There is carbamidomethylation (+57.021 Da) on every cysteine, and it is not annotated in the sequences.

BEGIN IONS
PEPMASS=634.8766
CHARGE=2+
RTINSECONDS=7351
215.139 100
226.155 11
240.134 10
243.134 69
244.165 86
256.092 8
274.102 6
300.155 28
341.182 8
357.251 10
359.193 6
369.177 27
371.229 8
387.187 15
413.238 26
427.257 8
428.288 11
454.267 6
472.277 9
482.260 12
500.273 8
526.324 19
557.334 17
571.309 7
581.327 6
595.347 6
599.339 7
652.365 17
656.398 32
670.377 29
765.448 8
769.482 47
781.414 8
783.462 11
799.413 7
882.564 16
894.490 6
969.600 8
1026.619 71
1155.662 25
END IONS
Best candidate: IEGSILVEAIPK
Conf.: 99%
Also possible: none
Modifications: none | Formula: C58H101N13O18 | Mass error: -0.1 ppm | Cleavages seen: 10 of 11 | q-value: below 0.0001 | From protein: 4-vinyl reductase 4VR domain-containing protein (aq_1655, O67571) | Location: 120-131 | Species: Aquifex aeolicus
Annotation: y2 = 244.165 | y3 = 357.251 | y4 = 428.288 | y5 = 557.334 | y6 = 656.398 | y7 = 769.482 | y8 = 882.564 | y9 = 969.600 | y10 = 1026.619 | y11 = 1155.662 | b2 = 243.134 | b3 = 300.155 | b4 = 387.187 | b5 = 500.273 | y2-H2O = 226.155 | b4-H2O = 369.177 | b5-H2O = 482.260 | b6-H2O = 595.347 | b9-H2O = 894.490 | a2 = 215.139 | a4 = 359.193 | a5 = 472.277 | internal EGS-H2O = 256.092 | internal EGS = 274.102 | internal GSIL = 371.229 | internal LVEA = 413.238

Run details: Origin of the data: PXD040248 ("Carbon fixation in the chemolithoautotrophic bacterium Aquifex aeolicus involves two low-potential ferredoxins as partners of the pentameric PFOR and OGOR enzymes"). Sample species: Aquifex aeolicus. Conditions of this sample: strain: VF5; material: cells; medium: SME mineral medium with thiosulfate under H2/CO2; time: late exponential phase; extract: total protein extract (5% SDS), S-Trap digestion. Cleavage enzyme: trypsin. Acquisition: HCD on Q Exactive.